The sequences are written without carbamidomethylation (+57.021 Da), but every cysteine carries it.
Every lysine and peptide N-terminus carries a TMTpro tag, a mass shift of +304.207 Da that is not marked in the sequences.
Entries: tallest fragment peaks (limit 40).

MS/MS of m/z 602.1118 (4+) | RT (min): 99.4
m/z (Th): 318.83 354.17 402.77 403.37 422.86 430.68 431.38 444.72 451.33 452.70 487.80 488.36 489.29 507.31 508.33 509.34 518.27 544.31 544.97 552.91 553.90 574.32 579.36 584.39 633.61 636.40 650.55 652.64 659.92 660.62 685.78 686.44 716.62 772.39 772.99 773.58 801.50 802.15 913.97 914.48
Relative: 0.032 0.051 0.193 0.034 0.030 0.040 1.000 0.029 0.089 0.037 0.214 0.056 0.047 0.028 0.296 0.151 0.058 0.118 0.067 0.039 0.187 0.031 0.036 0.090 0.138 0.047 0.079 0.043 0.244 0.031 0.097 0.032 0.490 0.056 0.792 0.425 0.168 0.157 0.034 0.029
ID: ADTGATTLAVLLIGPAGAGK (almost certain)
PTMs: only the fixed ones
Molecular formula: C95[13C]14H187N23[15N]4O32
Monoisotopic mass: 2404.4187 Da
Matched intensity: 71%
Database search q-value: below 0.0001
Protein: Putative secreted protein (KY5_1276c, A0A291Q495)
Residues: 52-71
Protein's organism: Streptomyces formicae
Fragment ions: y1 451.33, y2 508.33, y3 579.36, y4 636.40, y4++ 318.83, y6++ 402.77, y7++ 431.38, y8++ 487.80, y9++ 544.31, y11++ 650.55, y12++ 685.78, b9++ 553.90, b11++ 659.92, b12++ 716.62, b13++ 772.99, b14++ 801.50, b3-H2O 574.32

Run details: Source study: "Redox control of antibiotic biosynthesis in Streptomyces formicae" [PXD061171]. Organism: Streptomyces formicae. Recorded for this sample: material: whole-cell biomass; medium: SFM agar; time: 5 days growth. The proteins were cleaved with trypsin. Acquisition details: instrument Orbitrap Eclipse, fragmentation CID. The fragment scans are low resolution (about ±0.5 m/z).